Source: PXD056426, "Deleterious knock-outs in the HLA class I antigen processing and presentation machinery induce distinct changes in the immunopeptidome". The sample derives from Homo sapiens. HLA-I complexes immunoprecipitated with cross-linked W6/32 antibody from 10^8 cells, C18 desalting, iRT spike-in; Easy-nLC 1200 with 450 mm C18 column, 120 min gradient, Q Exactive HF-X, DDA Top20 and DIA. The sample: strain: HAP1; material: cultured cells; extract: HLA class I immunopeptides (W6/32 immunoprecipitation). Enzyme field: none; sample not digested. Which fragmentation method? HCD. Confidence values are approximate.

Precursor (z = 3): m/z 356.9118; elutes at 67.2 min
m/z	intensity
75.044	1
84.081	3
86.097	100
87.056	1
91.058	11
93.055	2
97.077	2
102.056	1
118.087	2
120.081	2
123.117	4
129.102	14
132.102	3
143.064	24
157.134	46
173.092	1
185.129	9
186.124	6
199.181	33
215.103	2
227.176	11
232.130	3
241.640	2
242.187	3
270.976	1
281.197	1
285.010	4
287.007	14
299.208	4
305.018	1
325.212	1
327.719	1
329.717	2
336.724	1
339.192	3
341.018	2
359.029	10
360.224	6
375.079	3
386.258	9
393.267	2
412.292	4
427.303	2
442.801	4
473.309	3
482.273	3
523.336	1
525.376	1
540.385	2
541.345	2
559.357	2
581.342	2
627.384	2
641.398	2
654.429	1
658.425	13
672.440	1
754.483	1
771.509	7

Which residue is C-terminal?
V, that is, valine.

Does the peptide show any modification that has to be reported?
No modification to report.

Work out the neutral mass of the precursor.
Evaluating 3 × (m/z − 1.00728) gives 1067.714 Da.

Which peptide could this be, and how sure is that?
ALILGKIKNV (0.99)

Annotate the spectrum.
84.08	imm K-NH3
86.10	imm L/I
87.06	imm N
118.09	y1
157.13	a2
185.13	b2
186.12	int(GK)
199.18	int(LI-CO)
215.10	y2-NH3
227.18	int(LI)
232.13	y2
242.19	int(KI)
299.21	int(LGK)
329.72	y6++
360.22	y3
386.26	y7++
412.29	int(ILGK)
427.30	int(GKIK)
442.80	y8++
473.31	y4
641.40	y6-NH3
658.43	y6
754.48	y7-NH3
771.51	y7

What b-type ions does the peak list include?
b2.

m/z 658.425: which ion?
The signal at m/z 658.425 corresponds to y6, namely the last 6 residues (GKIKNV), charge 1+.

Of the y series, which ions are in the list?
y1, y2, y3, y4, y6, y7 and y8.

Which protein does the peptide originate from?
S-methyl-5'-thioadenosine phosphorylase (MTAP, Q13126), residues 44 to 53.